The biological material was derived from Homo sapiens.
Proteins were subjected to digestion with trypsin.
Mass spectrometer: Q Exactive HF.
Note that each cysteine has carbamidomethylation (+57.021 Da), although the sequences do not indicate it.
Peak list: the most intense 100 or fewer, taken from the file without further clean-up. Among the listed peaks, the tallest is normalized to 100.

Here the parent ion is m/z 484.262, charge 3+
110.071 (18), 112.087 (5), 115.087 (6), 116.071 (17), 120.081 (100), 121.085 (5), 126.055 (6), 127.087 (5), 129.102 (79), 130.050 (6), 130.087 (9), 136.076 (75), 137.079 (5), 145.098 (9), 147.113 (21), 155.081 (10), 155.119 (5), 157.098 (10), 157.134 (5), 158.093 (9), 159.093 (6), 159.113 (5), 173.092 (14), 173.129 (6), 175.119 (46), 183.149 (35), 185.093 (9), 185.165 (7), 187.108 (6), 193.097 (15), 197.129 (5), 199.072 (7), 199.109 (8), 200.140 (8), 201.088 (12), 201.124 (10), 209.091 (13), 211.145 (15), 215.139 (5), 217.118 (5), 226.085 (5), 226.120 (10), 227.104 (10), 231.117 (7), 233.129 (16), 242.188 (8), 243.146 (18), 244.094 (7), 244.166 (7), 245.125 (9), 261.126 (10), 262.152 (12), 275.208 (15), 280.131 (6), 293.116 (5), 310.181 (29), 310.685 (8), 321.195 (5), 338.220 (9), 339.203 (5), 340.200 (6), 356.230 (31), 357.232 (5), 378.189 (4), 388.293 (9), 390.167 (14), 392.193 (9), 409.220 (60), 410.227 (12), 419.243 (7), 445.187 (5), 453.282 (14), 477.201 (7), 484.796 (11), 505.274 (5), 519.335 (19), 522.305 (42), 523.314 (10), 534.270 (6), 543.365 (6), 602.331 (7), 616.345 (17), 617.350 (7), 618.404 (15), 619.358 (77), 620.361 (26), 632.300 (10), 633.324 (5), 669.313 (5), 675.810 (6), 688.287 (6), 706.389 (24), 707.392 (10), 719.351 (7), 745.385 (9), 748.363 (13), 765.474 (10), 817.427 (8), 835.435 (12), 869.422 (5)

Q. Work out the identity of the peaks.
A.
y1 +R	175.119
y2 +S	262.152
y3 +F	409.220
y4 +I	522.305
y5 +P	619.358
y5^2+	310.181
y6 +S	706.389
y7 +E	835.435
b2 +NK	243.146
b3 +I	356.230
b4 +P	453.282
b5 +Y	616.345
b6 +E	745.385
y1-NH3	158.093
y2-NH3	245.125
y3-NH3	392.193
y4-NH3	505.274
y5-NH3	602.331
y7-H2O	817.427
b2-NH3	226.120
b3-H2O	338.220
b3-NH3	339.203
internal SP-CO	157.098
internal IP-CO	183.149
internal SP	185.093
internal IP	211.145
internal PY-CO	233.129
internal KI	242.188
internal PY	261.126
internal YE	293.116
internal PYE	390.167
internal PYES	477.201
imm. R-NH3	112.087
imm. F	120.081
imm. Y	136.076
imm. F isotope	121.085
imm. Y isotope	137.079
y5^2+ isotope	310.685
b3 isotope	357.232
y3 isotope	410.227
b5 isotope	617.350
y5 isotope	620.361
y6 isotope	707.392

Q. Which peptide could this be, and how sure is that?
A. NKIPYESPIFSR, probability 98%

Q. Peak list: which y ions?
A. y1, y2, y3, y4, y5, y6 and y7.